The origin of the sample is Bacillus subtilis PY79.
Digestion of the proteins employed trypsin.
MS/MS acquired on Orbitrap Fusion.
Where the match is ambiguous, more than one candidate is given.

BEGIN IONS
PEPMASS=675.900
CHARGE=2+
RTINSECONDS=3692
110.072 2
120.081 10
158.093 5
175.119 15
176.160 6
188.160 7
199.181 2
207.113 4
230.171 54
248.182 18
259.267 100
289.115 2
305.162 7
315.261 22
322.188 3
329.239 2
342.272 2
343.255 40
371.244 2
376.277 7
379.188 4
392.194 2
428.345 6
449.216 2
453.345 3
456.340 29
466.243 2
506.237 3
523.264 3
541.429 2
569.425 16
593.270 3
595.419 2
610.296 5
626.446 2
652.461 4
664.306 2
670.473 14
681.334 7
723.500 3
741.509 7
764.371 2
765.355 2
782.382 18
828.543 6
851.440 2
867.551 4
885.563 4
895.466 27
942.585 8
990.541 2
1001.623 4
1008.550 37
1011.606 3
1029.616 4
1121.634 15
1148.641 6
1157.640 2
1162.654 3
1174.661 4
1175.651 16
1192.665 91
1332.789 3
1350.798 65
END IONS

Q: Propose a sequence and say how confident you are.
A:
1. (tmt)-LIITASGGSFR | very strong, 99%

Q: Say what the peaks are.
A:
* 120.08 = Imm-F
* 158.09 = y1-NH3
* 175.12 = y1
* 230.17 = whole tag
* 289.12 = internal-SGGS
* 305.16 = y2-NH3
* 315.26 = a1
* 322.19 = y2
* 343.26 = b1
* 392.19 = y3-NH3
* 428.35 = a2
* 449.22 = y4-NH3
* 456.34 = b2
* 466.24 = y4
* 506.24 = y5-NH3
* 523.26 = y5
* 541.43 = a3
* 569.43 = b3
* 593.27 = y6-NH3
* 610.30 = y6
* 652.46 = b4-H2O
* 664.31 = y7-NH3
* 670.47 = b4
* 681.33 = y7
* 723.50 = b5-H2O
* 741.51 = b5
* 764.37 = y8-H2O
* 765.36 = y8-NH3
* 782.38 = y8
* 828.54 = b6
* 867.55 = b7-H2O
* 885.56 = b7
* 895.47 = y9
* 942.59 = b8
* 990.54 = y10-H2O
* 1001.62 = a9
* 1008.55 = y10
* 1011.61 = b9-H2O
* 1029.62 = b9
* 1350.80 = prec